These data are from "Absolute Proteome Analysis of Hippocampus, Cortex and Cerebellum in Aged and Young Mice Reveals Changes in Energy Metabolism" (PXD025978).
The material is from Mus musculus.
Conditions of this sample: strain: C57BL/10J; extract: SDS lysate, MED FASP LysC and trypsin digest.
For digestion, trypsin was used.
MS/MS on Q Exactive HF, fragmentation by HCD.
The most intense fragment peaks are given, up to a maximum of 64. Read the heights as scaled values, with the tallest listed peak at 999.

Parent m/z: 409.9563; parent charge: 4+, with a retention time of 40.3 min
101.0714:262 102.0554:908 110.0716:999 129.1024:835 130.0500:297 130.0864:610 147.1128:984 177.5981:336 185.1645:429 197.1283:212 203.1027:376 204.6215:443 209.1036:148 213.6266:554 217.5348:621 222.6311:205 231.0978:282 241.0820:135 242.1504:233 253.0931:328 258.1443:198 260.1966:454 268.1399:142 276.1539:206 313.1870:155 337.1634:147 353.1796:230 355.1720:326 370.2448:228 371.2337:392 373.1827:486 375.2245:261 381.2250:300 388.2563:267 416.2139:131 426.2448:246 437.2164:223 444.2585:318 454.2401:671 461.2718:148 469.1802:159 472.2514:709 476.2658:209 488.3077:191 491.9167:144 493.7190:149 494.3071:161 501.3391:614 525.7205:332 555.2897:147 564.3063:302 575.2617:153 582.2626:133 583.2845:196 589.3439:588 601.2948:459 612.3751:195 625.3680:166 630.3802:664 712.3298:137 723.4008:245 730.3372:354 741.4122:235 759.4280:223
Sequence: VLDHAM[Oxidation]EAEHLVEK
Estimated probability: 90%
Next best: none
Formula: C70H113N19O24S; Monoisotopic mass: 1635.7927 Da; Measured neutral mass: 1635.796 Da; Order not fixed by the main ion series: V1-D3, H4-E9
Peak assignments:
m/z 110.0716: imm(H)
m/z 147.1128: y1
m/z 102.0554: imm(E)
m/z 129.1024: y1-H2O
m/z 130.0864: y1-NH3
m/z 185.1645: a2
m/z 375.2245: y3
m/z 437.2164: y11(3+)
m/z 276.1539: y2
m/z 258.1443: y2-H2O
m/z 488.3077: y4
m/z 625.3680: y5
m/z 313.1870: y5(2+)